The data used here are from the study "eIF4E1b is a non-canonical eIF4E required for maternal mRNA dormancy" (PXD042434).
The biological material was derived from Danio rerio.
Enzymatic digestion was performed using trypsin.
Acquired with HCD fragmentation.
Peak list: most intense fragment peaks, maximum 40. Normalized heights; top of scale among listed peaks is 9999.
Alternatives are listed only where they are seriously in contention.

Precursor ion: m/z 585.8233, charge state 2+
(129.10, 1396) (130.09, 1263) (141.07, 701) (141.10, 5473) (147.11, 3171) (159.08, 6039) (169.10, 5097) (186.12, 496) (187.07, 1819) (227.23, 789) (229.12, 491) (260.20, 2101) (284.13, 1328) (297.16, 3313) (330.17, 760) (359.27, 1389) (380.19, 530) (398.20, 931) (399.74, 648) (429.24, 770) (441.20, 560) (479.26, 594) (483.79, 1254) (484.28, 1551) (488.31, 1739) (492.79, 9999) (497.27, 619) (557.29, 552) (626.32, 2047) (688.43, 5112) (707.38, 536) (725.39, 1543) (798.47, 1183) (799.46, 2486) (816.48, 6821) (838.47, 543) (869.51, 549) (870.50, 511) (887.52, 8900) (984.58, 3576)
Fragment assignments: 492.79 (y9++), 887.52 (y8), 816.48 (y7), 159.08 (a2), 141.10 (AP-CO internal), 688.43 (y6), 169.10 (AP internal), 984.58 (y9), 297.16 (PAQ internal), 147.11 (y1), 799.46 (y7-NH3), 260.20 (y2), 626.32 (PAQTVE internal), 187.07 (b2), 488.31 (y4), 484.28 (y9-NH3++), 129.10 (y1-H2O), 359.27 (y3), 284.13 (b3), 130.09 (y1-NH3), 483.79 (y9-H2O++), 798.47 (y7-H2O), 398.20 (PAQT internal), 429.24 (TVEV internal), 330.17 (TVE internal), 399.74 (y7-H2O++), 497.27 (PAQTV internal), 869.51 (y8-H2O), 870.50 (y8-NH3), 229.12 (VE internal)
Suggested sequence: DAPAQTVEVLK (confidence 0.99)
Molecular formula: C51H87N13O18
Error: +2.4 ppm
Intensity explained: 92%
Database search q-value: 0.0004
From protein: Vitellogenin 5 precursor (vtg5, A0A8M1N6R0)
Residues: 305-315
Measured neutral mass: 1169.632 Da